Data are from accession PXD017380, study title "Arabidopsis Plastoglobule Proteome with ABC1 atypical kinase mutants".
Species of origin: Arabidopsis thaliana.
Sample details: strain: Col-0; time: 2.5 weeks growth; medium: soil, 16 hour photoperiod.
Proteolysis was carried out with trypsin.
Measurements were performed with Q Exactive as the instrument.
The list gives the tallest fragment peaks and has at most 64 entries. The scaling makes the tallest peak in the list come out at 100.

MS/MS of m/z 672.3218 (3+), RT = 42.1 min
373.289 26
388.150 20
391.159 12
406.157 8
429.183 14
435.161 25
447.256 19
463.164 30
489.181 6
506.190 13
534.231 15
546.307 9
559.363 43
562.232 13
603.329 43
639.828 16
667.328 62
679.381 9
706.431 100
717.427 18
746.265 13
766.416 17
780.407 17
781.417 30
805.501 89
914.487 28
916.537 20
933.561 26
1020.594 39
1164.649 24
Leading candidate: EEFENDSGSSQVFWLLK [0.90]
Precursor mass error: +5.7 ppm; Observed mass: 2013.944 Da; Residues the ladder does not order: E1-S7, G8-S9, W14-K17
Fragment assignments:
706.431: y5
805.501: y6
559.363: y4
1020.594: y8
933.561: y7
1164.649: y10
916.537: y7-NH3
388.150: b3-H2O
746.265: b6-H2O
506.190: int FEND
546.307: int VFWL